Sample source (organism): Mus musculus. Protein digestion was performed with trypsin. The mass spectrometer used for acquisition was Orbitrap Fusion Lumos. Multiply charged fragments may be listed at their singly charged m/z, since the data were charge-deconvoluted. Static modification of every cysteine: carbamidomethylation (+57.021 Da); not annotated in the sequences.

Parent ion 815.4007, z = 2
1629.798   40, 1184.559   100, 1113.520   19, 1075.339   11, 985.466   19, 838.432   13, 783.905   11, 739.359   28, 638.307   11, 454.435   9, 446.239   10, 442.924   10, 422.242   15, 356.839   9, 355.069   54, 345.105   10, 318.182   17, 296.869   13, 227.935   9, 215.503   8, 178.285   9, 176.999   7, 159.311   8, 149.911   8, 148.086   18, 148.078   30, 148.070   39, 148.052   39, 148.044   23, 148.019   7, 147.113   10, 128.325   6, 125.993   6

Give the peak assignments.
147.113 y1 +K, 422.242 y3 +FQ, 638.307 y5 +TD, 739.359 y6 +T, 838.432 y7 +V, 985.466 y8 +M[+15.9949], 1113.520 y9 +Q, 1184.559 y10 +A, 318.182 b3 +FGI, 446.239 b4 +Q, 1629.798 prec

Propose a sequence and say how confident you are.
FGIQAQM[+15.9949]VTTDFQK (confidence 99%)

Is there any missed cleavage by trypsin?
It has none.

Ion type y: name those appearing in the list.
y1, y3, y5, y6, y7, y8, y9 and y10.